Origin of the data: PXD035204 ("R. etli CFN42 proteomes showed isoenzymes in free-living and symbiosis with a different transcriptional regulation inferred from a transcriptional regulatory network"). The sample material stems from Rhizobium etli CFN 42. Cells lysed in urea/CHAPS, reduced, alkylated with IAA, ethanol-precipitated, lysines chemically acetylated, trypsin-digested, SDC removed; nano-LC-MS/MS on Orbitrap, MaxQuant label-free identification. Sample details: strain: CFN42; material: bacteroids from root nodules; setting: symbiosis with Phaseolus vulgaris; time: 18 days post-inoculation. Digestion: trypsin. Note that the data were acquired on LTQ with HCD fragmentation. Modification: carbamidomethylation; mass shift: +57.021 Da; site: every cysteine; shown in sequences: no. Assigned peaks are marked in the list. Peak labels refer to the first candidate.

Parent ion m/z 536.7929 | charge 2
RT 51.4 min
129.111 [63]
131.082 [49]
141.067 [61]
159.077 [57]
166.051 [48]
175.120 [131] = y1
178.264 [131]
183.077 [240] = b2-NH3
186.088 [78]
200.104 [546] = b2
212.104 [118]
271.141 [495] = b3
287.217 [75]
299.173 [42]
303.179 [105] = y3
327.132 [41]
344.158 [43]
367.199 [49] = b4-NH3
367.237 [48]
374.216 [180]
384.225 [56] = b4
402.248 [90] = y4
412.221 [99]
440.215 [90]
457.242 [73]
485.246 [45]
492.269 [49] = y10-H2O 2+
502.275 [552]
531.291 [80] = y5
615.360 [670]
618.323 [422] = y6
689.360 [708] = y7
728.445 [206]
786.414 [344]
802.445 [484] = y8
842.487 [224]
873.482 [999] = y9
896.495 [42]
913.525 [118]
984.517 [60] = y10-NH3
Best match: AQALASEVAGR
Match probability: 99%
PTMs: none | Chemical formula: C44H77N15O16 | Calculated monoisotopic mass: 1071.5673 Da | Mass error: +3.7 ppm | Intensity explained: 56% | Bonds covered: 8 of 10 | Organism: Rhizobium etli | Neutral mass: 1071.571 Da
Looks chimeric with: GTANLIQAQR, charge 2, m/z 536.30; its peaks: b2 159.077, b4 344.158, y3 374.216, b5 457.242, y4 502.275, y5 615.360, y6 728.445, y7 842.487, y8 913.525